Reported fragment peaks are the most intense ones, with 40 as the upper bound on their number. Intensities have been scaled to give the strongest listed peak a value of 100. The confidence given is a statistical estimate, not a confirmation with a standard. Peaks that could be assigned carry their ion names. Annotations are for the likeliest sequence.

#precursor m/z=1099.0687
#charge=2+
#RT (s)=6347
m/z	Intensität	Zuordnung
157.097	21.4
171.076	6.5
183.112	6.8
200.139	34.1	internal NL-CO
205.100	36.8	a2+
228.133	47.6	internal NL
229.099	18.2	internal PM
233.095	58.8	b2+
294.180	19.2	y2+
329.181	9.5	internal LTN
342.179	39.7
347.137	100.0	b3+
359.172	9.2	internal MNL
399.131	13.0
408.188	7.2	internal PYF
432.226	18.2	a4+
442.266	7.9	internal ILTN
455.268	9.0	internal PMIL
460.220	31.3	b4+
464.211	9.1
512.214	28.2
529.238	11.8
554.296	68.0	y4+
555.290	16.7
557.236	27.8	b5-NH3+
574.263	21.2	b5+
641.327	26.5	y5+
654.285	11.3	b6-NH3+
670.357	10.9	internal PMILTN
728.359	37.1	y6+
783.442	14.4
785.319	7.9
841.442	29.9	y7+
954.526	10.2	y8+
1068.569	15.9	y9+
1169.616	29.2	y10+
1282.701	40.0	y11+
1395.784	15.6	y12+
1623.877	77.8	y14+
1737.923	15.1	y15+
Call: TMNLNPMILTNILSSPYFK [0.99]
Calculated mass: 2196.1323 Da; Share of listed intensity explained: 83%; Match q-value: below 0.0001; Observed mass: 2196.123 Da; Residues whose order the peaks leave open: T1-M2, P6-M7, P16-Y17, F18-K19

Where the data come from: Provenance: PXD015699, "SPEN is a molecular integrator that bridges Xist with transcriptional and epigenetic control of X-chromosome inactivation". The sample under study is from Mus musculus. Experimental condition: material: nuclear extract; extract: GFP-trap immunoprecipitate. Protein cleavage by trypsin. Fragment spectra were generated by HCD and measured on Q Exactive HF-X.